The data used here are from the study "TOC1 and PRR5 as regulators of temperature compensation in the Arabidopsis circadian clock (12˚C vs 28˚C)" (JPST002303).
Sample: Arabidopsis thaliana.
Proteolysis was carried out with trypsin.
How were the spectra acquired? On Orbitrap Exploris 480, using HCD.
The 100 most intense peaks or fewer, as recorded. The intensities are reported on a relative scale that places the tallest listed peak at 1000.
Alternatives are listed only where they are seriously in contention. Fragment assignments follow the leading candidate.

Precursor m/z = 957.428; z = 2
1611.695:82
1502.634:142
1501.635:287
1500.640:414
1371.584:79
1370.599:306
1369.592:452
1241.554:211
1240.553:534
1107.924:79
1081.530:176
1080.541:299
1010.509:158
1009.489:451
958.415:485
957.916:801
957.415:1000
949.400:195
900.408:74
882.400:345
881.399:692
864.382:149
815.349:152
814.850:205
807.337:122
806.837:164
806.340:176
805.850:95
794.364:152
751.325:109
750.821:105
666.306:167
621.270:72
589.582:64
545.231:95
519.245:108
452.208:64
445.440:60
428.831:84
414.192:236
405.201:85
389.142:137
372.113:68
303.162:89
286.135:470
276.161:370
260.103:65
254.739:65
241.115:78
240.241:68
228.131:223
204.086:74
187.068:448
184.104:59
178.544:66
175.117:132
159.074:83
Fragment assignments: 957.415 p^2, 957.916 p^2 13C, 881.399 y7, 1240.553 y10, 958.415 p^2 13C2, 286.135 b3, 1369.592 y11, 1009.489 y8, 187.068 b2, 1500.640 y12, 276.161 y2, 882.400 y7 13C, 1370.599 y11 13C, 1501.635 y12 13C, 414.192 b4, 228.131 internal VQ, 1241.554 y10 13C, 814.850 y13^2, 806.340 y13-NH3^2, 666.306 y5, 806.837 y13-NH3^2 13C, 794.364 y6, 815.349 y13^2 13C, 864.382 y14^2, 1502.634 y12 13C2, 389.142 internal QME, 175.117 y1, 807.337 y13-NH3^2 13C2, 751.325 y12^2 13C, 519.245 y4, 750.821 y12^2, 805.850 y13-H2O^2, 545.231 b5, 405.201 y3, 159.074 a2, 260.103 internal QM
Leading candidate: DAVQMEC[Carbamidomethyl]AKSQFNETR (very strong)
PTMs: carbamidomethylation on C7
Elemental formula: C77H124N24O29S2
Share of listed intensity explained: 83%
Order not fixed by the main ion series: D1-A2, C7-A8